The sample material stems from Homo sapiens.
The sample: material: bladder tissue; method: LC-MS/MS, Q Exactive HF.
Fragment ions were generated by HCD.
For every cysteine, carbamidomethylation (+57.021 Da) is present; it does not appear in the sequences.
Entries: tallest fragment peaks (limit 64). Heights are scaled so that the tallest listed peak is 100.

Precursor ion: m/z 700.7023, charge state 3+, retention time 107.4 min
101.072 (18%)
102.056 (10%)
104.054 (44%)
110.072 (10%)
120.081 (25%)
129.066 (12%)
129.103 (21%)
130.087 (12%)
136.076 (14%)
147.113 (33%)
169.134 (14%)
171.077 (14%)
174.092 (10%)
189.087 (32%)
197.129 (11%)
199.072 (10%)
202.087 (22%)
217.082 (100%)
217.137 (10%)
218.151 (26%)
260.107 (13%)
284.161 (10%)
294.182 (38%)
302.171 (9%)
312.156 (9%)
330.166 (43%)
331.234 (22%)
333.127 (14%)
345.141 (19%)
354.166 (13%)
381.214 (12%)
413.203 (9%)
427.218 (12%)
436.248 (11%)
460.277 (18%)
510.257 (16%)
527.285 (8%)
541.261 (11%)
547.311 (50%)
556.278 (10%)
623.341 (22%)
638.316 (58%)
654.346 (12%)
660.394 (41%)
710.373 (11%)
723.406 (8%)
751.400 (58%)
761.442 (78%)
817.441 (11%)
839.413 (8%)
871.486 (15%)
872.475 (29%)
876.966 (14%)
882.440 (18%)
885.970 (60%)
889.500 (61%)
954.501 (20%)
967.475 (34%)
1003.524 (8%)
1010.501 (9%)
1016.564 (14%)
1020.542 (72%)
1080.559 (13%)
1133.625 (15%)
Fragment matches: {"147.113": "y1", "218.151": "y2", "331.234": "y3", "460.277": "y4", "547.311": "y5", "660.394": "y6", "761.442": "y7", "889.500": "y8", "1020.542": "y9", "1133.625": "y10", "885.970": "y16 2+", "217.082": "b2", "330.166": "b3", "427.218": "b4", "623.341": "b6", "710.373": "b7", "839.413": "b8", "967.475": "b9", "1080.559": "b10", "129.103": "y1-H2O", "130.087": "y1-NH3", "871.486": "y8-H2O", "872.475": "y8-NH3", "436.248": "y8-H2O 2+", "1003.524": "y9-NH3", "876.966": "y16-H2O 2+", "199.072": "b2-H2O", "312.156": "b3-H2O", "189.087": "a2", "302.171": "a3", "169.134": "internal-PV-CO", "197.129": "internal-PV", "260.107": "internal-MQ", "284.161": "internal-PVS", "294.182": "internal-PPV", "345.141": "internal-SEQ", "381.214": "internal-PPVS", "413.203": "internal-PVSE", "510.257": "internal-PPVSE", "541.261": "internal-PVSEQ", "638.316": "internal-PPVSEQ", "654.346": "internal-PVSEQI", "101.072": "immonium Q", "102.056": "immonium E", "104.054": "immonium M"}
Rank 1: TDLPPVSEQIMQTLSELAK
ID confidence: high
Modifications: none
Precursor error: +1.5 ppm
Share of listed intensity explained: 80%
Backbone bonds with an ion: 16 of 18
Organism: Homo sapiens
Precursor neutral mass: 2099.085 Da
Order not shown by the fragments: T1-D2, P5-V6